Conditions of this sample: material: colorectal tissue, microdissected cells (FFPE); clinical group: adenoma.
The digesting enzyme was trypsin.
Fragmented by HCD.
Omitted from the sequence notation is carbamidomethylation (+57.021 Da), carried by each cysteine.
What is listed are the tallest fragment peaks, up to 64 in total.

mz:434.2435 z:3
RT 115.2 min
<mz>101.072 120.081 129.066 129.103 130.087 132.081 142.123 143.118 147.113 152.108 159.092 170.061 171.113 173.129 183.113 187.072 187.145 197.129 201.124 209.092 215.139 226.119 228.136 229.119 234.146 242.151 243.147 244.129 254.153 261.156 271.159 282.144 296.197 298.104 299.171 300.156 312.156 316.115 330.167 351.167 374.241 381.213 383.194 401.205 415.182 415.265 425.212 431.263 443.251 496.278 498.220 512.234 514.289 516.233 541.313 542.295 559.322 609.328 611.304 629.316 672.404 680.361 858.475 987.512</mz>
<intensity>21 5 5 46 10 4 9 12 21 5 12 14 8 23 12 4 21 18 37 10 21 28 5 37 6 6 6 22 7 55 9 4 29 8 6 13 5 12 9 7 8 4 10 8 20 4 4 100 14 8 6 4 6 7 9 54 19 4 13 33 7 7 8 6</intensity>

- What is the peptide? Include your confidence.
  1. LTVEADLQGLNK [very strong]

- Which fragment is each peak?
  101.072: imm(Q) | 129.103: y1-H2O | 130.087: y1-NH3 | 143.118: GL-CO internal | 147.113: y1 | 171.113: GL internal | 173.129: TV-CO internal | 183.113: TV-H2O internal | 187.072: AD internal | 187.145: a2 | 197.129: b2-H2O | 201.124: TV internal | 215.139: b2 | 228.136: LN internal | 229.119: VE internal | 242.151: LQ internal | 243.147: y2-H2O | 244.129: y2-NH3 | 261.156: y2 | 282.144: VEA-H2O internal | 296.197: b3-H2O | 298.104: EAD-H2O internal | 299.171: LQG internal | 300.156: VEA internal | 312.156: TVE-H2O internal | 316.115: EAD internal | 330.167: TVE internal | 374.241: y3 | 401.205: TVEA internal | 415.182: VEAD internal | 431.263: y4 | 443.251: b4 | 496.278: b5-H2O | 514.289: b5 | 542.295: y5-NH3 | 559.322: y5 | 611.304: b6-H2O | 629.316: b6 | 672.404: y6 | 858.475: y8 | 987.512: y9

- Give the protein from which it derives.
  Keratin, type I cytoskeletal 20 (KRT20, P35900), residues 167 to 178.